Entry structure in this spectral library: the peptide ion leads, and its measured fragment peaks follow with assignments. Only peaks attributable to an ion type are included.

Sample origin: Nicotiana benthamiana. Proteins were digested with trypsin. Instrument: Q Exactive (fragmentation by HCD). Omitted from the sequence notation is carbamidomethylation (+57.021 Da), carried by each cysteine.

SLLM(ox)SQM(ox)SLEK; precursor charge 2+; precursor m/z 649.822
    (173.128 100) "a(2)"
    (183.112 4) "b(2)-H2O"
    (201.123 78) "b(2)"
    (258.144 9) "y(2)-H2O"
    (261.127 11) "internal-LM(ox)"
    (276.155 10) "y(2)"
    (296.196 4) "b(3)-H2O"
    (314.207 28) "b(3)"
    (348.157 6) "internal-LM(ox)S"
    (389.240 7) "y(3)"
    (476.272 11) "y(4)"
    (484.214 5) "y(8)-H2O^2+"
    (493.221 11) "y(8)^2+"
    (517.763 16) "y(9)-CH4SO^2+"
    (540.756 6) "y(9)-H2O^2+"
    (549.762 19) "y(9)^2+"
    (559.306 5) "y(5)-CH4SO"
    (623.307 13) "y(5)"
    (687.364 4) "y(6)-CH4SO"
    (734.343 5) "y(6)-NH3"
    (751.365 12) "y(6)"
    (774.399 34) "y(7)-CH4SO"
    (820.390 7) "y(7)-H2O"
    (838.396 81) "y(7)"
    (921.434 49) "y(8)-CH4SO"
    (967.429 5) "y(8)-H2O"
    (985.431 52) "y(8)"
    (1034.516 27) "y(9)-CH4SO"
    (1098.513 26) "y(9)"
Confidence in the match: 0.99

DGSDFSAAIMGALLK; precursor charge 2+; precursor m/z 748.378
    (173.056 24) "b(2)"
    (242.076 13) "b(3)-H2O"
    (242.149 12) "internal-GAL"
    (260.086 16) "b(3)"
    (260.195 16) "y(2)"
    (357.102 19) "b(4)-H2O"
    (373.191 10) "internal-AIMG"
    (373.278 17) "y(3)"
    (375.113 35) "b(4)"
    (501.339 28) "y(5)"
    (632.378 41) "y(6)"
    (745.460 34) "y(7)"
    (816.499 59) "y(8)"
    (887.538 50) "y(9)"
    (974.570 100) "y(10)"
    (1121.646 23) "y(11)"
    (1236.657 9) "y(12)"
Confidence in the match: 0.99